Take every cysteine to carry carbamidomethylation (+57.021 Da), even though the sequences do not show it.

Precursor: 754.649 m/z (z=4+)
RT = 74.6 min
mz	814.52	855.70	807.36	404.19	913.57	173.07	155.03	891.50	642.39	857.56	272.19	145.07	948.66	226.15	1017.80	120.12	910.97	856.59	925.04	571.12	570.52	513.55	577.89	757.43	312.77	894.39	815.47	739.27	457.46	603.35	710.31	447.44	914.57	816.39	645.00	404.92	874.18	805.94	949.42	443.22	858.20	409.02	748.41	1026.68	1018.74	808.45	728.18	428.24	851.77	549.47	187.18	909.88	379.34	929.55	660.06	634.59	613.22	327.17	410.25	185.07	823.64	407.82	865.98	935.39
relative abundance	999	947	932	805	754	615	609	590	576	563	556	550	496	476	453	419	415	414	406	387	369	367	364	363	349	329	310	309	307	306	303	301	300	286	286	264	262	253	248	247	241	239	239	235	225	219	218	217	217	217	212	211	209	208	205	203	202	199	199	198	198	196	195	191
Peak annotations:
| m/z | ion |
|---|---|
| 145.07 | a(2) |
| 173.07 | b(2) |
| 226.15 | b(3)-18 |
| 272.19 | y(2) |
| 327.17 | b(4)-18 |
| 379.34 | y(6)(2+) |
| 407.82 | y(7)(2+) |
| 428.24 | b(5)-18 |
| 457.46 | y(8)(2+) |
| 549.47 | y(10)(2+) |
| 577.89 | y(11)(2+) |
| 634.59 | y(12)(2+) |
| 642.39 | y(5) |
| 748.41 | y(21)(3+) |
| 757.43 | y(6) |
| 807.36 | y(15)(2+) |
| 814.52 | y(7) |
| 815.47 | y(7) M+1 |
| 855.70 | y(16)(2+) |
| 857.56 | y(25)(3+) |
| 865.98 | b(18)-18(2+) |
| 891.50 | y(26)(3+) |
| 913.57 | y(8) |
| 914.57 | y(8) M+1 |
| 925.04 | y(27)(3+) |
| 948.66 | y(28)(3+) |
| 1017.80 | y(19)(2+) |
| 1026.68 | y(9) |
Assignment: ATATTGTGIHAPVQPSEELGAIVGN[Deamidated]EKLPR (confidence 0.98)
Modifications: deamidation on N25; Formula: C130H215N37O45; Matched intensity: 54%; Bond coverage: 17 of 29; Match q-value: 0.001; From protein: DM2 domain-containing protein (HKX05_07450, A0A147JBK9); Location: 2-31; Measured neutral mass: 3014.567 Da

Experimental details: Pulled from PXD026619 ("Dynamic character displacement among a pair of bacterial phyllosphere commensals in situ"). Species listed for the study: Rhizobium sp. Leaf68 and Sphingomonas sp. Leaf257. Two leaf commensal bacteria, Sphingomonas Leaf257 and Rhizobium Leaf68, were recovered from Arabidopsis phyllosphere after mono- or co-colonization and their proteomes compared. Growth on agar served as a reference to in planta conditions. The aim was to test whether co-occurrence shifts proteome allocation. The sample was digested using trypsin. Which instrument and fragmentation? Orbitrap Fusion and HCD. Fragment tolerance: 0.5 m/z.